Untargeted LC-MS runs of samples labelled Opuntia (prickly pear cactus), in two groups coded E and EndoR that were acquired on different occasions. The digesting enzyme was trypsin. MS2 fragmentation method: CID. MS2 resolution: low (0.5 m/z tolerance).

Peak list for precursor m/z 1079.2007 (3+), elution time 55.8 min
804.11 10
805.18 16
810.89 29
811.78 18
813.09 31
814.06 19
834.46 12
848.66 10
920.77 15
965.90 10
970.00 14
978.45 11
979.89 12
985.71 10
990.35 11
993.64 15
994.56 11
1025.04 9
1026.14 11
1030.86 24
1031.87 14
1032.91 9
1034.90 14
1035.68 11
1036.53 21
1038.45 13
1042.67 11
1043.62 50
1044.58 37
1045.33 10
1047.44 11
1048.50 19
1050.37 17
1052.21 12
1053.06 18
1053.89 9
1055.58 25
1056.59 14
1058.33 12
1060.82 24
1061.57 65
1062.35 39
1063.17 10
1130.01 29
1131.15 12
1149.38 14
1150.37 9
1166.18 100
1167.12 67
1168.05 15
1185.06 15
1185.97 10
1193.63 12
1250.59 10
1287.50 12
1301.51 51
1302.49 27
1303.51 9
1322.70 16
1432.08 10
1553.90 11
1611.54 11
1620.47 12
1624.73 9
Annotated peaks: 979.89 [y18^2], 1130.01 [y21^2], 1149.38 [b11], 1150.37 [b11 13C], 1287.50 [y24^2], 1301.51 [y11], 1302.49 [y11 13C], 1322.70 [y25^2], 1432.08 [b27^2]
Possible sequences:
* KYGQDATNVGDEGGFAPNIQEN[+0.9840]KEGLELLK | speculative
* KYGQDATN[+0.9840]VGDEGGFAPNIQENKEGLELLK | speculative